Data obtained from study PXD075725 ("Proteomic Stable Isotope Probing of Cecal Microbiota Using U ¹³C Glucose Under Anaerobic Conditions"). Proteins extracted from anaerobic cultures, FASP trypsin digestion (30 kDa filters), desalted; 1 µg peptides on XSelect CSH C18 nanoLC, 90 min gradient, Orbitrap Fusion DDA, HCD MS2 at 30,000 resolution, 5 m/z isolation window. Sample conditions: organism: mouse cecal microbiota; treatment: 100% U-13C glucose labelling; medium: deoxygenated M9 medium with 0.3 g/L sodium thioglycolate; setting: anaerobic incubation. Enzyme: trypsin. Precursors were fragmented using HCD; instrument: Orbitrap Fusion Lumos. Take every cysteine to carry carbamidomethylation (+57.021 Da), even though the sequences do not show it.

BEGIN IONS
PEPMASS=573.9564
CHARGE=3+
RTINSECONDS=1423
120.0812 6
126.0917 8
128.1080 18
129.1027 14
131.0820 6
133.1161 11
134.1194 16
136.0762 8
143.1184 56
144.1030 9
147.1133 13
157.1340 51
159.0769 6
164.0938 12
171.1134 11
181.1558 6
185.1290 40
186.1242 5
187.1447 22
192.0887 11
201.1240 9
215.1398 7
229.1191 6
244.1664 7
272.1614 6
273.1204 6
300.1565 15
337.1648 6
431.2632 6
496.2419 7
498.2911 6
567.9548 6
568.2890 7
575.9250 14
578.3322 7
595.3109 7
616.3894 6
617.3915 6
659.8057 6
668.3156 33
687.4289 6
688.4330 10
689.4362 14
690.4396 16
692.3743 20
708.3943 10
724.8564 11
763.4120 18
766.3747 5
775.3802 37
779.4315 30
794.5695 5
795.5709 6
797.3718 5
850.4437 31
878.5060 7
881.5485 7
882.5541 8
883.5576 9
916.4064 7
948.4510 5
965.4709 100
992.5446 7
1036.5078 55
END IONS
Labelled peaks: 147.11 y1, 797.37 y6, 724.86 y12²⁺, 775.38 y13²⁺, 171.11 b2, 272.16 b3, 129.10 y1-H2O, 659.81 y11-NH3²⁺, 766.37 y13-H2O²⁺, 143.12 a2, 244.17 a3, 567.95 precursor-H2O³⁺, 136.08 immonium Y, 568.29 precursor-H2O³⁺ M+1
What it could be:
- GITINTSHVEYQTEK (90%)
Modifications: none; Formula: C74H118N20O27; Bond coverage: 4 of 14; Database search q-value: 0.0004; Residues whose order the peaks leave open: G1-I2, I4-V9, E10-E14